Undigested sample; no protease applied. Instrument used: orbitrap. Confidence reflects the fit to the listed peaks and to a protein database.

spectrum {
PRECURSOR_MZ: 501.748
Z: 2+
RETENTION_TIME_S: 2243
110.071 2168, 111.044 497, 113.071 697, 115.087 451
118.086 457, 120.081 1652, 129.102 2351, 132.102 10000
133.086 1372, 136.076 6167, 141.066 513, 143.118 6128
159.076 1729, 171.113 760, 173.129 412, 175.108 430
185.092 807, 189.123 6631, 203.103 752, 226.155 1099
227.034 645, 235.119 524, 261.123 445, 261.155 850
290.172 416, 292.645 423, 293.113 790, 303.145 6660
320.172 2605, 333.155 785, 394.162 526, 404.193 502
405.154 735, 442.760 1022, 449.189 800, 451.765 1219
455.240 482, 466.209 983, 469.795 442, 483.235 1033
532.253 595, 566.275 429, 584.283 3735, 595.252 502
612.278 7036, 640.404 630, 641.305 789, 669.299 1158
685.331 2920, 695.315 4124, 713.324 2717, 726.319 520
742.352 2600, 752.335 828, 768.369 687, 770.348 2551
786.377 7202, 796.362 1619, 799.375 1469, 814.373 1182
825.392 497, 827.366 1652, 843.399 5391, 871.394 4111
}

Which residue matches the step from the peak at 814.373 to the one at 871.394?
Between the peaks lies a gap of 57.021, matching glycine (G), for which the residue mass is 57.021.

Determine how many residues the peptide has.
A total of 8 residues.

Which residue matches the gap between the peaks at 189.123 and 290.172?
For a gap of 101.049, the match is threonine (T), with residue mass 101.048.

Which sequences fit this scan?
YRYETTGL
Confidence: high

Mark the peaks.
132.102	y1
136.076	Imm-Y
141.066	internal TG-H2O
159.076	internal TG
171.113	y2-H2O
175.108	internal TT-CO
185.092	internal TT-H2O
189.123	y2
203.103	internal TT
290.172	y3
293.113	internal YE
303.145	b2-NH3
320.172	b2
394.162	internal YET
455.240	a3
466.209	b3-NH3
483.235	b3
584.283	a4
595.252	b4-NH3
612.278	b4
685.331	a5
695.315	b5-H2O
713.324	b5
786.377	a6
796.362	b6-H2O
814.373	b6
843.399	a7
871.394	b7

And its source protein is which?
Syntaxin-binding protein 2 (STXBP2, Q15833), residues 264 to 271.

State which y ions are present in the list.
y1, y2 and y3.

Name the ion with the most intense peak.
Peak at m/z 132.102, assigned y1: the last residue (L), charge 1+.

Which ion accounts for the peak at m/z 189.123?
The ion y2 accounts for m/z 189.123: the last 2 residues (GL), charge 1+.